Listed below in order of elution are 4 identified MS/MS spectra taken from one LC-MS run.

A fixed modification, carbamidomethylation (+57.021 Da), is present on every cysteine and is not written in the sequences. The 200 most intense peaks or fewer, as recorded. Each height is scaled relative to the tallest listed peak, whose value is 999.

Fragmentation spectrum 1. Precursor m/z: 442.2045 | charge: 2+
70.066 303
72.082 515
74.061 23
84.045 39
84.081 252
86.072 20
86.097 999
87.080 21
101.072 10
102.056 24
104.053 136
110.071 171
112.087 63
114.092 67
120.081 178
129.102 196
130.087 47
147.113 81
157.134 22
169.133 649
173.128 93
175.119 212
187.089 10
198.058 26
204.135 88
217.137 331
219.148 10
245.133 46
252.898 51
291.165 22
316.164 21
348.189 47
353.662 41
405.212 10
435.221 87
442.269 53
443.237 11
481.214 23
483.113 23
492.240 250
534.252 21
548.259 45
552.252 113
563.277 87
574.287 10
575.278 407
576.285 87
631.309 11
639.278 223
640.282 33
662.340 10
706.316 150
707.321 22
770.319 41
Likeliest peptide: LMM(+15.99)STER, 0.99
Formula: C34H62N10O13S2
Fragment matches: 175.119 -> y1 | 405.212 -> y3 | 492.240 -> y4 | 639.278 -> y5 | 770.319 -> y6 | 245.133 -> b2 | 575.278 -> y5-CH4SO | 706.316 -> y6-CH4SO | 217.137 -> a2 | 74.061 -> imm T | 84.045 -> imm E-H2O | 86.097 -> imm L/I | 102.056 -> imm E | 104.053 -> imm M | 112.087 -> imm R-NH3 | 576.285 -> y5-CH4SO iso1 | 640.282 -> y5 iso1 | 707.321 -> y6-CH4SO iso1
Looks chimeric with: AGHSQALVGASGSGK/3 at m/z 442.90, with 147.113 -> y1 | 204.135 -> y2 | 291.165 -> y3 | 348.189 -> y4 | 435.221 -> y5 | 481.214 -> b5 | 552.252 -> b6 | 563.277 -> y7

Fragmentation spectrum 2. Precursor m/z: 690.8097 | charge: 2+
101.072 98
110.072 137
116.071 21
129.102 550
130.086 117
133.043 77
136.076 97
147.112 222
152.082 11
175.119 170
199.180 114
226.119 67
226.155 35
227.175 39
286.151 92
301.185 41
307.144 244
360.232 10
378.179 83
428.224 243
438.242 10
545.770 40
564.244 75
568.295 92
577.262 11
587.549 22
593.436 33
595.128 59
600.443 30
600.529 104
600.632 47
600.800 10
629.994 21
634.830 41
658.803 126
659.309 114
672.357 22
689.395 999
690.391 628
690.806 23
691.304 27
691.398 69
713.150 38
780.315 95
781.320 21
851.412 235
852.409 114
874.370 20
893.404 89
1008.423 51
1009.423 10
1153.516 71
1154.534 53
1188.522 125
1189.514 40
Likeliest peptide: KPM(+15.99)DLSEGEACK, 0.99
Formula: C55H93N15O22S2
Fragment matches: 147.112 -> y1 | 307.144 -> y2 | 378.179 -> y3 | 564.244 -> y5 | 780.315 -> y7 | 893.404 -> y8 | 1008.423 -> y9 | 226.155 -> b2 | 129.102 -> y1-H2O | 130.086 -> y1-NH3 | 1188.522 -> y11-CH4SO | 690.806 -> precursor^2+ | 133.043 -> imm C(cam) | 691.304 -> precursor^2+ iso1 | 781.320 -> y7 iso1 | 1009.423 -> y9 iso1

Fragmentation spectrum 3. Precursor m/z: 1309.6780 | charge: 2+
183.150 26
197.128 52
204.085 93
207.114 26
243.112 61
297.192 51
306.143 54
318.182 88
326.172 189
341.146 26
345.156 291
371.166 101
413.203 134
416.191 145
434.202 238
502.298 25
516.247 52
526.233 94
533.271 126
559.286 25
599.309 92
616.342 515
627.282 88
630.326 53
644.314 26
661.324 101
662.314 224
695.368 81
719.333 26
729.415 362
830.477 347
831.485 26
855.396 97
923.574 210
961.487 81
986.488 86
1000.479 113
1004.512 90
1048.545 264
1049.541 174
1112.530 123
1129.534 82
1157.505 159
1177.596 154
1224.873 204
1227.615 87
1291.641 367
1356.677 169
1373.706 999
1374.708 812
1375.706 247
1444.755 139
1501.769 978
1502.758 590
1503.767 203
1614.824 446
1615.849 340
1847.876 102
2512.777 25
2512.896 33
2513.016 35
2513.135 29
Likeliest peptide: GASFAVEGATLLGAPVESMTLNQQVK, 0.99
Formula: C114H188N30O38S
Fragment matches: 502.298 -> y4 | 616.342 -> y5 | 729.415 -> y6 | 830.477 -> y7 | 1048.545 -> y9 | 1177.596 -> y10 | 1373.706 -> y12 | 1444.755 -> y13 | 1501.769 -> y14 | 1614.824 -> y15 | 434.202 -> b5 | 533.271 -> b6 | 662.314 -> b7 | 719.333 -> b8 | 1004.512 -> b11 | 599.309 -> y5-NH3 | 1356.677 -> y12-NH3 | 345.156 -> b4-H2O | 416.191 -> b5-H2O | 644.314 -> b7-H2O | 986.488 -> b11-H2O | 1227.615 -> b14-H2O | 197.128 -> internal PV | 306.143 -> internal ASF | 318.182 -> internal FAV | 326.172 -> internal PVE | 371.166 -> internal NQQ | 413.203 -> internal PVES | 831.485 -> y7 iso1 | 1049.541 -> y9 iso1 | 1374.708 -> y12 iso1 | 1375.706 -> y12 iso2

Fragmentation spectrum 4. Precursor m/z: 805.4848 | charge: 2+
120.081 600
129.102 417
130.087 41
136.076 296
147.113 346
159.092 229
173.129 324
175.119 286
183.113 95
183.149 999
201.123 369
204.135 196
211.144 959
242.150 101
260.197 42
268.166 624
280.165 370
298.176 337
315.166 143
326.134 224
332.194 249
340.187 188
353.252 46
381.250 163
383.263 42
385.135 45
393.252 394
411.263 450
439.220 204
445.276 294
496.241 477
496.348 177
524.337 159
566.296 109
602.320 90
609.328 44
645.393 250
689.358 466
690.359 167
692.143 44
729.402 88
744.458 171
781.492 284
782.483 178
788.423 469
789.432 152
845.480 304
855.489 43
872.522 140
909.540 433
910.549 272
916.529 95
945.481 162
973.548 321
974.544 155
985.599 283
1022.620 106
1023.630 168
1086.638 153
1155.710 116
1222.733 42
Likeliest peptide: LPLSLIGAPLEM(+15.99)VLK, 0.90 / LPSLLIGAPLEM(+15.99)VLK, 0.10
Two adjacent residues could be the other way round.
Formula: C75H132N16O20S
Fragment matches, taking the likeliest candidate: 147.113 -> y1 | 260.197 -> y2 | 845.480 -> y7 | 916.529 -> y8 | 973.548 -> y9 | 1086.638 -> y10 | 211.144 -> b2 | 411.263 -> b4 | 524.337 -> b5 | 129.102 -> y1-H2O | 130.087 -> y1-NH3 | 909.540 -> y9-CH4SO | 1022.620 -> y10-CH4SO | 393.252 -> b4-H2O | 183.149 -> a2 | 383.263 -> a4 | 496.348 -> a5 | 242.150 -> internal IGA | 280.165 -> internal PLS-H2O | 298.176 -> internal PLS | 340.187 -> internal PLE | 910.549 -> y9-CH4SO iso1 | 974.544 -> y9 iso1

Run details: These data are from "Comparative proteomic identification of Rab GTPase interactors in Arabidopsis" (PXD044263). Sample origin: Arabidopsis thaliana. The study sought candidate interactors of post-Golgi Rab GTPases in Arabidopsis roots. GFP-tagged RAB-A5c, RAB-A2a and RAB-G3f were pulled down with anti-GFP beads from crosslinked microsomes, with untagged wild-type Col-0 plants as control, about three replicates per line. Interactor lists were ranked by comparing the proteomes. Experimental condition: strain: Col-0; material: roots; treatment: naphthyl acetic acid; dose: 5 µM; time: 3 days after treatment (17 days growth); medium: 0.3x Murashige and Skoog, 1% sucrose, liquid; extract: anti-GFP co-immunoprecipitation of crosslinked microsomes. The proteins were cleaved with trypsin. What were the spectra measured on? Q Exactive.